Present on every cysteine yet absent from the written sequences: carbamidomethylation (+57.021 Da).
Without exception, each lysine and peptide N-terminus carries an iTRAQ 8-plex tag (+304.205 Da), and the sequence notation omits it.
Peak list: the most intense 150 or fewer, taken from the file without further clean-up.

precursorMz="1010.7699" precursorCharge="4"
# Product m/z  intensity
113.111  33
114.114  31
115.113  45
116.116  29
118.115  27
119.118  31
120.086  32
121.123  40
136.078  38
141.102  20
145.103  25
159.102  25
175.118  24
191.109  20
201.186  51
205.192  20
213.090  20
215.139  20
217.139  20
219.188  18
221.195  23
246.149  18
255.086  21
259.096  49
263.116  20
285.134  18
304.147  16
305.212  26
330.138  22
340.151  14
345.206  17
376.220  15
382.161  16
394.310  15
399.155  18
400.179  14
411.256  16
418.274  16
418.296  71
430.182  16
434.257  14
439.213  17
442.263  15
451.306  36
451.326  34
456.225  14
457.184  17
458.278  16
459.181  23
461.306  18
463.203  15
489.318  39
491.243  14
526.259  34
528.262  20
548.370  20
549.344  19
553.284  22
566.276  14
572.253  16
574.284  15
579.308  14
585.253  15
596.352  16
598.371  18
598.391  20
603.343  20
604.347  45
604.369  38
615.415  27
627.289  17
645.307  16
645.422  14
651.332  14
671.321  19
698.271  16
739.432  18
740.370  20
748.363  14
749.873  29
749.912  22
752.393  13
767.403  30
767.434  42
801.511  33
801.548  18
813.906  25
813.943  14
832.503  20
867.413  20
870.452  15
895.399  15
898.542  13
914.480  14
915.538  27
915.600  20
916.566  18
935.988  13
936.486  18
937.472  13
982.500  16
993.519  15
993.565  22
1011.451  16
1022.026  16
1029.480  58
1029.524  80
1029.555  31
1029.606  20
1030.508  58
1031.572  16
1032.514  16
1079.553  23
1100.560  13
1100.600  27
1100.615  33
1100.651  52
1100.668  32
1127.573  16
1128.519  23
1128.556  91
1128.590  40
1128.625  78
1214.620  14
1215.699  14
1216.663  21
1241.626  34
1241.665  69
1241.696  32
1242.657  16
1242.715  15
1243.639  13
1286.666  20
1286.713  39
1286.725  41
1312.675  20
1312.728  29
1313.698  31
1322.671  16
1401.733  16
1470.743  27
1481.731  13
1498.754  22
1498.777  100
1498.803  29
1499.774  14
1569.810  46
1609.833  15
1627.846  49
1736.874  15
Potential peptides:
- IADYFDVIAGTSTGGLITAMLGAPDANANNPRPK | probable, 90%
Modified residues: only the fixed ones; Calculated monoisotopic mass: 4039.1298 Da; Explained intensity: 23%; Bonds covered: 13 of 33; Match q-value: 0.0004; From protein: Patatin (Ahy_Scaffold1g107416, A0A444WVN5); Residues: 55-88; Neutral mass: 4039.050 Da; Order taken from the database: A2-D3, G10-N27, P31-R32
Fragment matches: 1029.52 -> b6, 418.30 -> b1, 1241.67 -> b8, 1100.65 -> y7, 115.11 -> reporter, 767.43 -> b4, 1128.59 -> b7, 136.08 -> Y immonium, 604.37 -> b3, 451.33 -> y1, 801.51 -> y4, 113.11 -> reporter, 119.12 -> reporter, 114.11 -> reporter, 116.12 -> reporter, 1312.73 -> b9, 118.12 -> reporter, 1100.60 -> a7, 305.21 -> tag ion, 548.37 -> y2, 1029.61 -> y6, 739.43 -> a4, 1242.66 -> b8 isotope, 914.48 -> b5, 898.54 -> y5-NH3

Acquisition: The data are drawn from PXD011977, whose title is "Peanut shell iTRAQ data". organism=Arachis hypogaea. Conditions of this sample: run type: fraction series; material: shell; extract: high-pH reversed-phase peptide fraction; itraq channels: mixed treatment conditions. Proteins were cut into peptides with trypsin. Note that the instrument was TripleTOF 5600.